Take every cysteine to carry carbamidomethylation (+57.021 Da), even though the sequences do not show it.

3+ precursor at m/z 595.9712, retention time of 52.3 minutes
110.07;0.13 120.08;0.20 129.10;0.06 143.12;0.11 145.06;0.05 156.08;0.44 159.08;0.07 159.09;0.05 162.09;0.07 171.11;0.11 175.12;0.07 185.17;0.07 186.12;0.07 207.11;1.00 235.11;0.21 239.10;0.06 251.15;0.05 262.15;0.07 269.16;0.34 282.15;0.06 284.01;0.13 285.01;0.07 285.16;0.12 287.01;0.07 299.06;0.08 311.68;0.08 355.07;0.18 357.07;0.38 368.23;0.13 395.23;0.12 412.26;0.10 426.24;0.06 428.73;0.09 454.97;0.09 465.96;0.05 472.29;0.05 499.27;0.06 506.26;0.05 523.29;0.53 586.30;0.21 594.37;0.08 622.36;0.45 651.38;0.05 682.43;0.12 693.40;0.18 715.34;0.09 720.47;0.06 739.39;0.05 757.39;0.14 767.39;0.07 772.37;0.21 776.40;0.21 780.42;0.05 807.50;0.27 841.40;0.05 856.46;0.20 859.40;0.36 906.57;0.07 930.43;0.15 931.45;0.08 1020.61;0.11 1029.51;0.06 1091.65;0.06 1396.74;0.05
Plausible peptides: {"SFPPSLQVASGESMVLH": "firm, 99%"}
Chemical formula: C79H124N20O25S | Monoisotopic mass: 1784.8767 Da | Share of listed intensity explained: 66% | Cleavages seen: 11 of 16 | Source protein: Leucine-rich repeat neuronal protein 2 (LRRN2, O75325) | Protein positions: 428-444 | Neutral mass: 1784.892 Da | Stretches of unproven order: S1-F2, P3-Q7
Labelled peaks:
y1 156.08
y2 269.16
y3 368.23
y4 499.27
y5 586.30
y6 715.34
y7 772.37
y8 859.40
y9 930.43
y10 1029.51
y15²⁺ 776.40
b2 235.11
b7 757.39
b8 856.46
y2-H2O 251.15
y8-H2O 841.40
y15-H2O²⁺ 767.39
b7-H2O 739.39
a2 207.11
VA-CO internal 143.12
SG internal 145.06
AS internal 159.08
VA internal 171.11
PPS internal 282.15
PPSL internal 395.23
LQVA internal 412.26
PSLQ internal 426.24
PPSLQ internal 523.29
PPSLQV internal 622.36
imm(H) 110.07
imm(F) 120.08

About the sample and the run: Derived from Homo sapiens. Fragmentation used: HCD.